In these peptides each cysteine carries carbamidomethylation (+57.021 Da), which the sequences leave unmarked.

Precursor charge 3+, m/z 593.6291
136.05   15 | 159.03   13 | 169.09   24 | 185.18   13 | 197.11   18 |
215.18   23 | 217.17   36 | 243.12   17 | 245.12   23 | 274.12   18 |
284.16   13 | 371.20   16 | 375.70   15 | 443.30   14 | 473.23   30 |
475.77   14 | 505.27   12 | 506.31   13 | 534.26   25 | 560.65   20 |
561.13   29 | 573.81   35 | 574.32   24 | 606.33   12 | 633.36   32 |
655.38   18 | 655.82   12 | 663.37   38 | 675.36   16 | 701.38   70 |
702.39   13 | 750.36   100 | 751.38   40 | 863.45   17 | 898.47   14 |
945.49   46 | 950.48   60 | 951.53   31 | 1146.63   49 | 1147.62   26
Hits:
1) VPSWYPVSISGYHMR (prob. 0.99)
PTMs: none; Elemental formula: C83H119N21O21S; Precursor mass error: +2.5 ppm; Matched intensity: 60%; Cleavages seen: 11 of 14; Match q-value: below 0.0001; Source protein: Methylmalonyl-CoA mutase, large subunit (Nmar_0954, A9A2D9); Position in protein: 206-220; Protein's organism: Nitrosopumilus maritimus; Measured neutral mass: 1777.865 Da
Annotation: [(443.30, "y(3)+"), (606.33, "y(4)+"), (663.37, "y(5)+"), (750.36, "y(6)+"), (375.70, "y(6)++"), (863.45, "y(7)+"), (950.48, "y(8)+"), (475.77, "y(8)++"), (1146.63, "y(10)+"), (573.81, "y(10)++"), (655.38, "y(11)++"), (560.65, "y(14)+++"), (197.11, "b(2)+"), (284.16, "b(3)+"), (633.36, "b(5)+"), (898.47, "b(8)-H2O+"), (506.31, "b(9)-H2O++"), (169.09, "a(2)+"), (136.05, "imm(Y)"), (159.03, "imm(W)"), (751.38, "y(6)+ M+1"), (951.53, "y(8)+ M+1"), (1147.62, "y(10)+ M+1")]

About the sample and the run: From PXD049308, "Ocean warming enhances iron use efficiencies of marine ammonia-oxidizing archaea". The material is from Nitrosopumilus maritimus SCM1. The study asks how growth temperature and iron availability interact to shape iron requirements and iron use efficiency in the marine ammonia-oxidizing archaeon Nitrosopumilus maritimus SCM1. Cultures were grown at 23, 27 and 32 °C under low-iron (250 nM) and high-iron (1.25 µM) conditions, and whole-cell proteomes were compared. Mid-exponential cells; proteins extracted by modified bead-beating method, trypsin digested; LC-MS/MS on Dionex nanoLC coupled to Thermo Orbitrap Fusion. The sample: strain: SCM1; material: whole cells; medium: trace metal clean medium with 1 mM ammonia. The protease used was trypsin. The mass spectrometer was Orbitrap Fusion. Fragment tolerance: 0.5 m/z.